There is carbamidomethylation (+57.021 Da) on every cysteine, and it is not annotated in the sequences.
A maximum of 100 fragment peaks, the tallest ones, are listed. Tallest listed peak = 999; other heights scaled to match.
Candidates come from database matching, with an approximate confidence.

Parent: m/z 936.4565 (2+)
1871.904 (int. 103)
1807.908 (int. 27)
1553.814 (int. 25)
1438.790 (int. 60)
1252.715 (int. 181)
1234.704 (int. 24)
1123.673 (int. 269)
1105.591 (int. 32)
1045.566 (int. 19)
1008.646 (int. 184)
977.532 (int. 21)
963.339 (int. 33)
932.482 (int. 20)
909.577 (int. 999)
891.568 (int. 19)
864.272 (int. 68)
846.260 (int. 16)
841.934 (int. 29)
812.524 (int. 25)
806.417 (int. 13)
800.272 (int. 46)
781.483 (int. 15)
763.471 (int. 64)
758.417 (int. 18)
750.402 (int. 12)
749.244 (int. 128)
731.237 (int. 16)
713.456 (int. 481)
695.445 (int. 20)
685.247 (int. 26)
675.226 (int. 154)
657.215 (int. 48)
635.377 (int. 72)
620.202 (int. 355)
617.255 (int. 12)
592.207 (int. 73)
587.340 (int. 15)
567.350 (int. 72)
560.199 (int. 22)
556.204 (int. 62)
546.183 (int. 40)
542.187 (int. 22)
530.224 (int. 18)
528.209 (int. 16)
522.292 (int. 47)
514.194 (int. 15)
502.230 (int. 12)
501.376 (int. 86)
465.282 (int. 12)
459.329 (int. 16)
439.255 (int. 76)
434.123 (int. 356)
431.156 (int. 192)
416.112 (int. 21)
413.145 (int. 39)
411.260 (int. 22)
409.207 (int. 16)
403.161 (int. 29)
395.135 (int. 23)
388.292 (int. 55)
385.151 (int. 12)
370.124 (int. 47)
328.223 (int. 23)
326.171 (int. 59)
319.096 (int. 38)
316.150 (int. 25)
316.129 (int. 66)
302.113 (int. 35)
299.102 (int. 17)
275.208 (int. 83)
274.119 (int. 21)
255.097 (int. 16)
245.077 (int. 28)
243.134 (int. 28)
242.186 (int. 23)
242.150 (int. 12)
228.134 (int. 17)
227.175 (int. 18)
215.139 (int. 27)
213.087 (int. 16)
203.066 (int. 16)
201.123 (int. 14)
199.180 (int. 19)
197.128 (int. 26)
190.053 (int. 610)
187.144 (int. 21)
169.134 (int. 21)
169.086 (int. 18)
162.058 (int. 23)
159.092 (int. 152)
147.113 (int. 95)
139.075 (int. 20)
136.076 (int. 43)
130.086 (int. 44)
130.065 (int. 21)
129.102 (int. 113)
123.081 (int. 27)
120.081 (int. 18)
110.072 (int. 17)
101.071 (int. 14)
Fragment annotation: y8 = 909.577; b1 = 190.053; y6 = 713.456; b3 = 434.123; b4 = 620.202; y10 = 1123.673; int(EDW) = 431.156; y9 = 1008.646; y11 = 1252.715; immonium W = 159.092; b5 = 749.244; y1-H2O = 129.102; prec = 1871.904; y1 = 147.113; y4 = 501.376; y2 = 275.208; int(PDLL) = 439.255; a4 = 592.207; int(PDLLK) = 567.350; int(PVPDLL) = 635.377; b6 = 864.272; int(WE) = 316.129; b4-CH4SO = 556.204; y12 = 1438.790; int(PDL) = 326.171; y3 = 388.292; b3-CH4SO = 370.124; int(PVPDL) = 522.292; b6-CH4SO = 800.272; y1-NH3 = 130.086; int(DWED) = 546.183; int(EDW-H2O) = 413.145; b2 = 319.096; int(DW) = 302.113; b7 = 963.339; y14++ = 841.934; int(ED) = 245.077; int(VP) = 197.128; b5-CH4SO = 685.247; y7 = 812.524; y13 = 1553.814; y11-H2O = 1234.704; a1 = 162.058; int(LK) = 242.186; int(EDWE) = 560.199; b3-H2O = 416.112; int(VP-CO) = 169.134; int(DW-CO) = 274.119; y6-H2O = 695.445; int(LL-CO) = 199.180; y8-H2O = 891.568; int(WEDV) = 530.224; int(LL) = 227.175; b5-H2O = 731.237; int(PD) = 213.087; b6-H2O = 846.260; b2-CH4SO = 255.097; int(PVPD) = 409.207
Assignment: (+42.01)-M(+15.99)EDWEDVPVPDLLKK
Estimated probability: 99%
PTMs: acetylation on the N-terminus and oxidation on M1; Chemical formula: C84H130N18O28S; Theoretical neutral mass: 1870.9023 Da; Precursor mass error: -2.0 ppm; Share of listed intensity explained: 85%; Bond coverage: 13 of 14; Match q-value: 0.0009; Neutral mass: 1870.898 Da; Stretches of unproven order: P10-D11

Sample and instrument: Sample organism: Nicotiana benthamiana. Sample details: material: leaf; extract: streptavidin-enriched biotinylated proteins; treatment: biotin labelling; method: Q Exactive HF, top7; pooled peak list. Proteins were proteolysed with trypsin. Where isotope peaks gave a fragment's charge, it was converted to its singly charged m/z.